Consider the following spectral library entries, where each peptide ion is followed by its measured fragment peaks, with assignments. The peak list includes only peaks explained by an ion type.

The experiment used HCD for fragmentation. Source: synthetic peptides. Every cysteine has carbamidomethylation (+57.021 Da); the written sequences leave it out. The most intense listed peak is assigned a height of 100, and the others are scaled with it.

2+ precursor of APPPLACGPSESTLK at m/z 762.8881
129.1010[2] y1-H2O
141.1019[23] a2
147.1119[3] y1
157.1326[1] internal LA-CO
169.0967[22] b2
185.1273[3] internal LA
195.1112[2] internal PP
260.1960[2] y2
266.1495[6] b3
405.2513[1] internal PPPL
448.2776[2] y4
476.2876[2] b5
547.3227[3] b6
630.3173[7] y12²⁺
669.8344[2] y13-H2O²⁺
678.8433[100] y13²⁺
707.3562[1] b7
727.3693[49] y14²⁺
744.3680[2] y7-NH3
818.4304[3] y8
978.4517[6] y9
1049.4938[4] y10
1162.5747[2] y11
1259.6248[18] y12
1265.5918[1] b13
1356.6793[60] y13
1378.6741[1] b14
Confidence: 99%

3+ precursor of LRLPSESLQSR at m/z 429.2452
102.0549[7] E immonium
158.0915[5] y1-NH3
173.1283[19] internal SL-CO
175.1190[22] y1
201.1223[7] internal SL
245.1261[5] y2-NH3
252.1496[4] y4²⁺
253.1652[16] b2-NH3
262.1508[27] y2
270.1916[22] b2
355.2785[9] a3
372.2008[8] y3-H2O
373.1812[18] y3-NH3
383.2756[35] b3
390.2092[100] y3
503.2932[37] y4
539.3689[11] a5
549.3543[25] b5-H2O
567.3602[27] b5
572.3159[5] y5-H2O
573.3024[5] y5-NH3
590.3246[56] y5
668.4055[12] a6
696.4045[34] b6
701.3543[9] y6-H2O
719.3661[8] y6
755.4387[8] a7
765.4210[22] b7-H2O
783.4359[27] b7
788.3879[4] y7-H2O
806.4026[4] y7
Confidence: 99%

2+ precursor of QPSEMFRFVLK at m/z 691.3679
120.0809[26] F immonium
129.1022[100] y1-H2O
130.0863[27] y1-NH3
147.1129[40] y1
208.1079[53] b2-H2O
209.0919[15] b2-NH3
242.1848[9] y2-H2O
260.1966[24] y2
425.1674[16] b4-NH3
429.6990[7] b7-H2O²⁺
552.7691[10] b9-H2O²⁺
609.3080[7] b10-H2O²⁺
618.3141[32] b10²⁺
682.3628[57] p-H2O²⁺
682.8625[68] p-NH3²⁺
809.5129[15] y6
859.3798[25] b7-NH3
1006.4421[24] b8-NH3
1069.5867[6] y8
1105.5159[21] b9-NH3
1156.6215[42] y9
1218.5933[9] b10-NH3
Confidence: 99%